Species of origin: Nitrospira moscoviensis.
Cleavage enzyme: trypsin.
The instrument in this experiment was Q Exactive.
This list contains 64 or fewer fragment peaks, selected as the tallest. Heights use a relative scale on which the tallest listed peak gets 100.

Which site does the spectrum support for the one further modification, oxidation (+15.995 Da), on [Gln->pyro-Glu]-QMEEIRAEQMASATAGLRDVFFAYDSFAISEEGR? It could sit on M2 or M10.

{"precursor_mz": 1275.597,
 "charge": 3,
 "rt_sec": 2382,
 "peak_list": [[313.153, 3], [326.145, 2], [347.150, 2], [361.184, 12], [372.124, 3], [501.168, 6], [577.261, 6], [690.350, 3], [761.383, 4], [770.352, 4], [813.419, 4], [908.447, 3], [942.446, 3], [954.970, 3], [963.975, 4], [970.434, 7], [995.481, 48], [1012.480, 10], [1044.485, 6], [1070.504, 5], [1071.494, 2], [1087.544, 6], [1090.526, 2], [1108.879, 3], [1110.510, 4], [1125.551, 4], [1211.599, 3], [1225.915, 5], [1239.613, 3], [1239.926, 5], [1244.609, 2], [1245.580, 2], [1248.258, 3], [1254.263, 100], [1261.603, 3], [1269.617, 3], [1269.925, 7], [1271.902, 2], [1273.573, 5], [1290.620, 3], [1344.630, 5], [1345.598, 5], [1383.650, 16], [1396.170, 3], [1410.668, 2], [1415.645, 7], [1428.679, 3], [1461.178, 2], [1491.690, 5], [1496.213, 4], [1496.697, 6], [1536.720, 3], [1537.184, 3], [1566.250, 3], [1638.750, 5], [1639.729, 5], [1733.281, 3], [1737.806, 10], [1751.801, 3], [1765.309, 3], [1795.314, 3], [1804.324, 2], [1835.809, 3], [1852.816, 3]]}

The modification resides on M10; written in full, [Gln->pyro-Glu]-QMEEIRAEQM[Oxidation]ASATAGLRDVFFAYDSFAISEEGR. The assignment to M10 agrees with b4 at 501.168, b6 at 770.352 and b8 at 970.434, while the assignment to M2 does not.

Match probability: 0.99
Annotation: 361.184 is y3, 372.124 is b3, 501.168 is b4, 577.261 is y5, 690.350 is y6, 761.383 is y7, 770.352 is b6, 908.447 is y8, 970.434 is b8, 995.481 is y9, 1044.485 is b19^2, 1110.510 is y10, 1125.551 is y20^2, 1211.599 is y22^2, 1254.263 is prec-64^3, 1269.925 is prec-17^3, 1273.573 is y11, 1290.620 is y24^2, 1344.630 is y12, 1415.645 is b25^2, 1491.690 is y13, 1638.750 is y14, 1737.806 is y15, 1835.809 is y16-17